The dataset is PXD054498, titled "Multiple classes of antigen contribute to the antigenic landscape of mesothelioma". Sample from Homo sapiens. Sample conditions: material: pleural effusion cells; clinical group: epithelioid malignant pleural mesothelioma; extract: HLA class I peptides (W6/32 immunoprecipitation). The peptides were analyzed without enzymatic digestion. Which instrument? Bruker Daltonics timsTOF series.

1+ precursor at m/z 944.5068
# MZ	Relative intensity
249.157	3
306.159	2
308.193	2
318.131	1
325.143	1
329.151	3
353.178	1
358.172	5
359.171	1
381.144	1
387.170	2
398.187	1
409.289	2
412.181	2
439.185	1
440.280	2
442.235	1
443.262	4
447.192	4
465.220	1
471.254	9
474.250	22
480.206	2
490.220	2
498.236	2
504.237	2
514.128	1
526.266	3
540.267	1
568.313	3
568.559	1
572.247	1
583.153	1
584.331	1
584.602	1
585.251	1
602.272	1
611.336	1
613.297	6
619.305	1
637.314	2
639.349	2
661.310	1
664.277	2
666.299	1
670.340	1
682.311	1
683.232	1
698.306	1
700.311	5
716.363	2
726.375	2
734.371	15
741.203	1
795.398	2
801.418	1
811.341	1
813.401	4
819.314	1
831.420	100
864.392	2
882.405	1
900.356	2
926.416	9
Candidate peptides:
1) IPPYPASSL | confident, 99%
Modified residues: none | Formula: C45H69N9O13 | Calculated monoisotopic mass: 943.5015 Da | Error: -2.1 ppm | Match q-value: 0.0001 | Source protein: Liprin-alpha-1 (PPFIA1, Q13136) | Stretches of unproven order: none
Annotation:
m/z 831.420: y8
m/z 474.250: y5
m/z 734.371: y7
m/z 471.254: b4
m/z 613.297: internal-PPYPAS
m/z 358.172: internal-PPY
m/z 813.401: b8
m/z 443.262: a4
m/z 568.313: b5
m/z 526.266: internal-PPYPA
m/z 639.349: b6
m/z 726.375: b7
m/z 306.159: y3
m/z 637.314: y6
m/z 308.193: b3
m/z 795.398: b8-H2O
m/z 716.363: y7-H2O
m/z 359.171: internal-PPY+i
m/z 619.305: y6-H2O